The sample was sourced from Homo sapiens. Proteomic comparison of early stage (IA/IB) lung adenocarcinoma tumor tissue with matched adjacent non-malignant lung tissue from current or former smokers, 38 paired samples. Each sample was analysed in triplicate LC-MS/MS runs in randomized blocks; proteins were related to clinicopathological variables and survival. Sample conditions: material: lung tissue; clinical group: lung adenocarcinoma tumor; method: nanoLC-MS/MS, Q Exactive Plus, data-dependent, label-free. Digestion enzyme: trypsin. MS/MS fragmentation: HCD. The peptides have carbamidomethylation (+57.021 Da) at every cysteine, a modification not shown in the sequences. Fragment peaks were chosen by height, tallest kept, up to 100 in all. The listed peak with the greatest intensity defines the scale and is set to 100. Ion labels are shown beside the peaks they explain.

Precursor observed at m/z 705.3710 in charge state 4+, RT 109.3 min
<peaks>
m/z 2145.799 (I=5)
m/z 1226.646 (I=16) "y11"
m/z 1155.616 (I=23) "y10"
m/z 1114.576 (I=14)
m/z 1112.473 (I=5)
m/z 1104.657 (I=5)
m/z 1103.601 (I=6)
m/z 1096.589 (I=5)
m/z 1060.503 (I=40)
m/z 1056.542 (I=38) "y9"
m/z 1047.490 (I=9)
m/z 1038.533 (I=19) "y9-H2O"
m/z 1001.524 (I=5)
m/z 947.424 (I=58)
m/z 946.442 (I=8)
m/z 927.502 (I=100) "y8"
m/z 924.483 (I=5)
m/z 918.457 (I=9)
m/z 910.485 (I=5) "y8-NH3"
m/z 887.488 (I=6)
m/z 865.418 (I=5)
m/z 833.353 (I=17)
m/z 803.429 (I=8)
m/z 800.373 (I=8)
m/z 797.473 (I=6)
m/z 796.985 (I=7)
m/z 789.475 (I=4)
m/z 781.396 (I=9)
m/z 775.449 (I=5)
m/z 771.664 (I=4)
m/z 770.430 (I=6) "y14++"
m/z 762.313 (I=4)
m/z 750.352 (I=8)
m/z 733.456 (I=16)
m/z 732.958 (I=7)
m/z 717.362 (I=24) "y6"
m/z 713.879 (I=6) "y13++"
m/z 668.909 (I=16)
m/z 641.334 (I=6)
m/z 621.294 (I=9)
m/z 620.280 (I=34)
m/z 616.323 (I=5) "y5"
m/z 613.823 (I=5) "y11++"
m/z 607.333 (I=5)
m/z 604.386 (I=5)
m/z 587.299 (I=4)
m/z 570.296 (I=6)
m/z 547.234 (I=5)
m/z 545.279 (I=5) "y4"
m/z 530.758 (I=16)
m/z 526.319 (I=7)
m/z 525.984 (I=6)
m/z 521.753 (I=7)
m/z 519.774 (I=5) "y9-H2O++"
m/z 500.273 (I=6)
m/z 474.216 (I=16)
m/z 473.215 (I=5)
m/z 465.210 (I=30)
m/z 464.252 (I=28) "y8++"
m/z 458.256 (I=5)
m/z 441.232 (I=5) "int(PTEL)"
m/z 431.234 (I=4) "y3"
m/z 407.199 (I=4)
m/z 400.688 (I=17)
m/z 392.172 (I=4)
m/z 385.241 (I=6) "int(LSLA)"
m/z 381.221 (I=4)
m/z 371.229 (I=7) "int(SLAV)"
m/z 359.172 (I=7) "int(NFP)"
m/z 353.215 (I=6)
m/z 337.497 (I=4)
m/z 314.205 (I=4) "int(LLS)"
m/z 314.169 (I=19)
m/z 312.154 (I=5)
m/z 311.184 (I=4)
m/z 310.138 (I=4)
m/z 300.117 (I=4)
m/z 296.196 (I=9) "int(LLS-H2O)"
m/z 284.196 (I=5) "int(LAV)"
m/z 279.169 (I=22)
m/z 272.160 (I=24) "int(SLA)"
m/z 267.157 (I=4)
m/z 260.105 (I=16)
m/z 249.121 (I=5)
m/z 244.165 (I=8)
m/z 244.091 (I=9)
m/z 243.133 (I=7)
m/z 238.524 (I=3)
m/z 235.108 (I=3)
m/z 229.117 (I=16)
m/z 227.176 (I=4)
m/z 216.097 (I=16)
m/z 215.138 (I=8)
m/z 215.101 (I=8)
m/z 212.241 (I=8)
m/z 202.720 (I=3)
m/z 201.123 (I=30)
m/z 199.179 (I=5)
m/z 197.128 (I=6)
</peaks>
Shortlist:
  [+42.0106]-M[+15.9949]FQNFPTELLLSLAVEPLTANFHK [90%]
PTMs: acetylation on the N-terminus and oxidation on M1; Chemical formula: C131H200N30O37S; Mass error: +4.9 ppm; Explained intensity: 33%; Bonds covered: 10 of 23; Source protein: Gamma-glutamyl hydrolase (GGH, Q92820); Protein positions: 173-196; Organism: Homo sapiens; Observed mass: 2817.455 Da; Order not fixed by the main ion series: M1-L10, S12-L13, P17-L18, F22-K24